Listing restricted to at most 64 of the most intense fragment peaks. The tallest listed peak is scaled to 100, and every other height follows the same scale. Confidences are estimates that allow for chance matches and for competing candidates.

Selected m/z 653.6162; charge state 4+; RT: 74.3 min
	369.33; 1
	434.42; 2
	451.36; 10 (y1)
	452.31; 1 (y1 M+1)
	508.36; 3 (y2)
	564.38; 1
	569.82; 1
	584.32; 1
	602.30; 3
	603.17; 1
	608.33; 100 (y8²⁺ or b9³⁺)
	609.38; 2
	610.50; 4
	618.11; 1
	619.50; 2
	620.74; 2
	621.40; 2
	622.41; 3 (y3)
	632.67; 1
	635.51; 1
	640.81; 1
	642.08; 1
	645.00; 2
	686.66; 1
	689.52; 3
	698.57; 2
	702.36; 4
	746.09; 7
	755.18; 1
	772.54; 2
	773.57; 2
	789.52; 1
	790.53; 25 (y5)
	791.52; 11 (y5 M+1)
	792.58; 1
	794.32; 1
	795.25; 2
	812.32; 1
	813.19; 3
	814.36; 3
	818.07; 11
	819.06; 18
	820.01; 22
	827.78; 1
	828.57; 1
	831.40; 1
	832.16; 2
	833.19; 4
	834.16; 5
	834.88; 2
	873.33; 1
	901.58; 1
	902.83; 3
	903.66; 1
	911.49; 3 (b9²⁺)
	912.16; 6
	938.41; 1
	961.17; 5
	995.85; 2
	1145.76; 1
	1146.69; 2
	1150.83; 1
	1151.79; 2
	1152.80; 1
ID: (tmtpro)-K(tmtpro)LW(diox)GDRYFDPANGK(tmtpro)
Match probability: 80%
Alternatives: none
Observed mass: 2610.436 Da

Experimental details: The sample material stems from Homo sapiens. Experimental condition: strain: HEK293T; material: cell lysate, soluble fraction after heating; treatment: thermal gradient 42-62 °C (PISA); fraction: 3. Proteins were subjected to digestion with trypsin. The fragmentation method was CID, and the measurements were made on Orbitrap Eclipse. Fragment masses are of low resolution, good to about 0.5 m/z.